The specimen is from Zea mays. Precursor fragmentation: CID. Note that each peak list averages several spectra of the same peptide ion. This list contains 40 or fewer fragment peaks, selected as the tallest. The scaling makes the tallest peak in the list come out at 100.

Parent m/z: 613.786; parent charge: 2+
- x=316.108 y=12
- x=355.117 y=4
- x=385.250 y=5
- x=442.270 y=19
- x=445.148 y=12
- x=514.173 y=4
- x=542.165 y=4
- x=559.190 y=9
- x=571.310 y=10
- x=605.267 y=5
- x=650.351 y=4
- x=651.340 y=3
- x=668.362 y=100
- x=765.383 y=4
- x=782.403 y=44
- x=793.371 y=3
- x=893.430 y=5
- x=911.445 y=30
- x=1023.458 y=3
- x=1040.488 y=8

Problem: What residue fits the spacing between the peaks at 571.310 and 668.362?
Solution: A difference of 97.052 is observed; it matches proline (P), residue mass 97.053.

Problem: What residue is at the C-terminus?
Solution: Residue: arginine (R).

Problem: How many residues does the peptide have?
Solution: Residues: 11.

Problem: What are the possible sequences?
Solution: DAEENPEGPIR [0.99]

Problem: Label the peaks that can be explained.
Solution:
mz,ion
668.362,y6
782.403,y7
911.445,y8
442.270,y4
316.108,b3
445.148,b4
571.310,y5
559.190,b5
1040.488,y9
605.267,prec-NH3++
385.250,y3
893.430,y8-H2O
542.165,b5-NH3
650.351,y6-H2O
765.383,y7-NH3
651.340,y6-NH3
1023.458,y9-NH3

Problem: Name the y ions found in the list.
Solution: y3, y4, y5, y6, y7, y8 and y9.